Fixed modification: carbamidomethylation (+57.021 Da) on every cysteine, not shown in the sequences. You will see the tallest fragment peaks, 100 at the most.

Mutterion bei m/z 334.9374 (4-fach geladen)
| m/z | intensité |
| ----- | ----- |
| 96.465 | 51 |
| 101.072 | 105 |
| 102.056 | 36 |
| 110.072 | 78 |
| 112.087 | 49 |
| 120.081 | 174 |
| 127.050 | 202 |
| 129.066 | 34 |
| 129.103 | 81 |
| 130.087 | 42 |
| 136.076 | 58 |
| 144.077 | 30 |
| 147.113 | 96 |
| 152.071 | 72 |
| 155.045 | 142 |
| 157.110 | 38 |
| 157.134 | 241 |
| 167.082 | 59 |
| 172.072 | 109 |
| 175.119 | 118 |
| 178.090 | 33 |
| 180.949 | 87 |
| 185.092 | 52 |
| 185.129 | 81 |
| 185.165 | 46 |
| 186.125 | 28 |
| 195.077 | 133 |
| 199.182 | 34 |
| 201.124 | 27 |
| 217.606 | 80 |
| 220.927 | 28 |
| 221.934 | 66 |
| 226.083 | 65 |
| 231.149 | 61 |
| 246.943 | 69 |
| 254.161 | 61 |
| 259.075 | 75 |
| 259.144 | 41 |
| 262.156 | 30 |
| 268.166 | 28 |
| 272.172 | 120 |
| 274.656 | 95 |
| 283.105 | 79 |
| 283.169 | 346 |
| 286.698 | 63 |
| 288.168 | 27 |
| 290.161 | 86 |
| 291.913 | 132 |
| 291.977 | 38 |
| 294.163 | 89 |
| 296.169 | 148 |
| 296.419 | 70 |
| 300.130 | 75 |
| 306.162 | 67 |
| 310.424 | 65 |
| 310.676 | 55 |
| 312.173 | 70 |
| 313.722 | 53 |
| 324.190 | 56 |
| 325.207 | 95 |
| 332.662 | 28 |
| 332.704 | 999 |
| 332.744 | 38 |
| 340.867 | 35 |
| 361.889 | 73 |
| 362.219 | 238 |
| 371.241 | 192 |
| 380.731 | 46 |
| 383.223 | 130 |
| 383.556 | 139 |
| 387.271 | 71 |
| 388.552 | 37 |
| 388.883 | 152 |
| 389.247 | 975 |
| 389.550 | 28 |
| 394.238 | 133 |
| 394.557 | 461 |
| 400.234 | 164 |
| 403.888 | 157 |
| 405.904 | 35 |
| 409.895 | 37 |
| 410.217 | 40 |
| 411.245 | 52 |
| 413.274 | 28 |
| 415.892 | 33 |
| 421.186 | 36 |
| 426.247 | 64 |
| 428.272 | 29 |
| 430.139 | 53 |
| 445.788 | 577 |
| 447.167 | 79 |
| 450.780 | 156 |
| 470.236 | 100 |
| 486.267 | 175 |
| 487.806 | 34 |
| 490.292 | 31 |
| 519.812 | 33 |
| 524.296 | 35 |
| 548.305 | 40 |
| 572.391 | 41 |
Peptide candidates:
1) GNQM[+15.9949]ILVHRPR 0.99
Chemical formula: C56H97N21O15S
Error: +0.8 ppm
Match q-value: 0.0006
Source protein: Basement membrane-specific heparan sulfate proteoglycan core protein (WBGene00099475, A0A8R1YA67)
Position in protein: 1461-1471
Order not shown by the fragments: G1-N2
Peak assignments:
y1: 175.119
y2: 272.172
y3: 428.272
y4++: 283.169
y5++: 332.704
y6++: 389.247
y7++: 445.788
b2: 172.072
b3: 300.130
b4: 447.167
y1-H2O: 157.110
y2-H2O: 254.161
y3-NH3: 411.245
y4-NH3: 548.305
y4-NH3++: 274.656
y5-NH3++: 324.190
y6-NH3++: 380.731
b2-NH3: 155.045
b3-NH3: 283.105
b4-NH3: 430.139
a2: 144.077
internal VHRP: 490.292
Q immonium: 101.072
H immonium: 110.072
R-NH3 immonium: 112.087

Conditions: Species listed for the study: Caenorhabditis briggsae and Pristionchus pacificus. The sample: material: whole animals (gravid adults); genotype: wild type; treatment: IgG control (rabbit IgG); time: adult; extract: immunoprecipitation. The digest was prepared with trypsin. Fragmentation by HCD; spectra measured on Q Exactive Plus.